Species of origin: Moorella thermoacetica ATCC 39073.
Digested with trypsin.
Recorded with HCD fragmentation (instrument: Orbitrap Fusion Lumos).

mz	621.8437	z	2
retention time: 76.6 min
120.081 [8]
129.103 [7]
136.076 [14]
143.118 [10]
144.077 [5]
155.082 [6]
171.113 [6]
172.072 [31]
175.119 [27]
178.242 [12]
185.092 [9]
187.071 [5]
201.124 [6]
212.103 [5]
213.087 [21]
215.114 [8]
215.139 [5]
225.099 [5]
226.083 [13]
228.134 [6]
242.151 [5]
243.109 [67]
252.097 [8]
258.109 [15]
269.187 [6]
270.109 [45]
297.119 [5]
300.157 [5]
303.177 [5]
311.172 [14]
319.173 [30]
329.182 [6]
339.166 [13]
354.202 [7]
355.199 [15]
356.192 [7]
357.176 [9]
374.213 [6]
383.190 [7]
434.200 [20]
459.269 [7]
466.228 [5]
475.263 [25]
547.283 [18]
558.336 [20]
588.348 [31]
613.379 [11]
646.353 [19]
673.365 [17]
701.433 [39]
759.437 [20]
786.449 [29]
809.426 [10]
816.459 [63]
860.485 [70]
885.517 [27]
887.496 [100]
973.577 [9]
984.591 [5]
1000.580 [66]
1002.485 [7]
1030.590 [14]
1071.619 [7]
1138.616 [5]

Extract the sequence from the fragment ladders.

Precursor m/z = 621.8437, charge = 2+, neutral mass = 1241.673 Da.

Here is the y series, read from the C-terminus and starting from water plus a proton (19.018):
y1 175.119: +156.101 = R
y? 303.177: +128.058 = maybe Q, or A + G; order not shown
y? 374.213: +71.036 = A
y? 475.263: +101.050 = T
y? 588.348: +113.085 = L/I
y? 701.433: +113.085 = L/I
y? 816.459: +115.026 = D
y? 887.496: +71.037 = A
y? 1000.580: +113.084 = L/I
y? 1071.619: +71.039 = A
Remaining mass between the last y ion and MH+: 171.06 = maybe G + N; order not shown

b ladder, starting at 1.007 for a proton, read from the N-terminus:
b2 172.072: +171.065 = maybe G + N; order not shown
b3 243.109: +71.037 = A
b4 356.192: +113.083 = L/I

That gives <gap 171.065>ALADLLTA<gap 128.058>R; these steps do not settle the rest. Each L may be isoleucine.

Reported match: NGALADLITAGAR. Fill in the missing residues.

171.065 = NG (calculated 171.064)
128.058 = GA (calculated 128.059)
Peptide mass: 1241.673 Da (calculated).

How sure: near certain, 99%
Peaks accounted for: 175.119 is y1; 303.177 is y3; 374.213 is y4; 475.263 is y5; 588.348 is y6; 701.433 is y7; 816.459 is y8; 887.496 is y9; 1000.580 is y10; 1071.619 is y11; 172.072 is b2; 243.109 is b3; 356.192 is b4; 225.099 is b3-H2O; 226.083 is b3-NH3; 339.166 is b4-NH3; 144.077 is a2; 215.114 is a3; 187.071 is int. AD; 215.139 is int. IT; 242.151 is int. GAL; 300.157 is int. LAD